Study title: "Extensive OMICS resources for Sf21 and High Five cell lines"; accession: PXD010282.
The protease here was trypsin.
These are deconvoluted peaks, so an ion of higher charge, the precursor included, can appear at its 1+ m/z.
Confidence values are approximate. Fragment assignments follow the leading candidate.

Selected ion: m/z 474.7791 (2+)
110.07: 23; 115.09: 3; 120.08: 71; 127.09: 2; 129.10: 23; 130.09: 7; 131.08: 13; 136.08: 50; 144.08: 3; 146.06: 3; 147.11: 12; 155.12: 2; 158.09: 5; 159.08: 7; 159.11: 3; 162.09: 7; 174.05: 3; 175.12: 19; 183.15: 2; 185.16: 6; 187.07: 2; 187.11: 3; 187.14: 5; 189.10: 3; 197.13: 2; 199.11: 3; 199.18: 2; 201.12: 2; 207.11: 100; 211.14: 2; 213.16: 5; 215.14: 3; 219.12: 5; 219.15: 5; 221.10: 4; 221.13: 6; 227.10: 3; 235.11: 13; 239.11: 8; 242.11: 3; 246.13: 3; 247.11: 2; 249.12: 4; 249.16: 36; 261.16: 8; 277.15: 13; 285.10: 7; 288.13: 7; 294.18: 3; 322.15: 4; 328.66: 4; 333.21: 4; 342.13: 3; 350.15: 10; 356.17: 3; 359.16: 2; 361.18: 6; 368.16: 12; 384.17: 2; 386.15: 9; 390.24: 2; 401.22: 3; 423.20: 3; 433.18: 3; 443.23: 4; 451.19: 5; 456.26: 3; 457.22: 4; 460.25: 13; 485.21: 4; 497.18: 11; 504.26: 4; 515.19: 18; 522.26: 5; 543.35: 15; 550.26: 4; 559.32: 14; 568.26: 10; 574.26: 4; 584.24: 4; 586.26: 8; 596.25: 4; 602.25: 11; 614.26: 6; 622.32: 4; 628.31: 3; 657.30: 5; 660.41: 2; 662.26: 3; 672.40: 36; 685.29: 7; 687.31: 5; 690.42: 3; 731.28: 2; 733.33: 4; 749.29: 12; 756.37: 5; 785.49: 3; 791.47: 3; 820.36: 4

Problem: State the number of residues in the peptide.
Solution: It has 8 residues.

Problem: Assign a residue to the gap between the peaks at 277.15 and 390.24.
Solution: The separation is 113.09, consistent with leucine or isoleucine (L/I) at residue mass 113.08.

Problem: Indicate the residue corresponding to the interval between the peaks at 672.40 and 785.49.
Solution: Difference 113.09, in line with leucine or isoleucine (L/I) (residue mass 113.08).

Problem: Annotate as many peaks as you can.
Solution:
- y1 +R, 175.12
- y3 +GE, 361.18
- y4 +V, 460.25
- y5 +V, 559.32
- y6 +L, 672.40
- y7 +I, 785.49
- b2 +YI, 277.15
- b3 +L, 390.24
- y1-NH3, 158.09
- y4-NH3, 443.23
- a2, 249.16
- immonium Y, 136.08

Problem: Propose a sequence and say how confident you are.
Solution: YILVVGER
ID confidence: very strong, 99%

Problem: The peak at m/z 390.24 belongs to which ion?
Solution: m/z 390.24 = b3; the first 3 residues (YIL), charge 1+.

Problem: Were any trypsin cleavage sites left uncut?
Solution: No, none.